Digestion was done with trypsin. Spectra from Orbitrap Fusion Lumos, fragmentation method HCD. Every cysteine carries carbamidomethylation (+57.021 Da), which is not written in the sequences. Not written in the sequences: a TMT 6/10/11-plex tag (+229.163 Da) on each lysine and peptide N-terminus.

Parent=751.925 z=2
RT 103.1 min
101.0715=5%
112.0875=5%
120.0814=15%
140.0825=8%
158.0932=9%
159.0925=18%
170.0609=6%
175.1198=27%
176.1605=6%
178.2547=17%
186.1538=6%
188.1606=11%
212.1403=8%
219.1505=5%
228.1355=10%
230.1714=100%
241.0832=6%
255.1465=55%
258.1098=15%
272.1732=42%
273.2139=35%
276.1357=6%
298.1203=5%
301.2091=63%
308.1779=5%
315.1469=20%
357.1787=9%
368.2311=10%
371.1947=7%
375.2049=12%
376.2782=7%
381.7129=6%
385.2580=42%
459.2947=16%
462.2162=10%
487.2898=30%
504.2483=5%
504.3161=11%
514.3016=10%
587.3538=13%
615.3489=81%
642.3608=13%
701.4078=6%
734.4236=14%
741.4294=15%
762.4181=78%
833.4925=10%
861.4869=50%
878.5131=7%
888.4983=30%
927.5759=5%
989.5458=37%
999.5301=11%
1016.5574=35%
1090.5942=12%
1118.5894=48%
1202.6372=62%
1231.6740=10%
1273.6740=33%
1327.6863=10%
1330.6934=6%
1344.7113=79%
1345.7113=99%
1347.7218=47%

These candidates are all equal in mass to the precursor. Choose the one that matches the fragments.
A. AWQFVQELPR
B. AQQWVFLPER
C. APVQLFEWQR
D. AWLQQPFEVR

A
Matched b and y ion counts: 17 for A, 5 for B, 3 for C and 5 for D.

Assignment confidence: very high, 99%
Peak assignments:
Imm-Q	101.0715
Imm-R-NH3	112.0875
Imm-F	120.0814
y1-NH3	158.0932
Imm-W	159.0925
y1	175.1198
int(VQ)	228.1355
whole tag	230.1714
y2-NH3	255.1465
int(QE)	258.1098
y2	272.1732
a1	273.2139
int(QF)	276.1357
b1	301.2091
int(WQ)	315.1469
int(VQE)	357.1787
y3-NH3	368.2311
int(QEL)	371.1947
int(QFV)	375.2049
y3	385.2580
a2	459.2947
int(WQF)	462.2162
b2	487.2898
int(FVQE)	504.2483
y4	514.3016
a3	587.3538
b3	615.3489
y5	642.3608
a4	734.4236
y6	741.4294
b4	762.4181
a5	833.4925
b5	861.4869
y7	888.4983
b6	989.5458
y8-NH3	999.5301
y8	1016.5574
a7	1090.5942
b7	1118.5894
y9	1202.6372
b8	1231.6740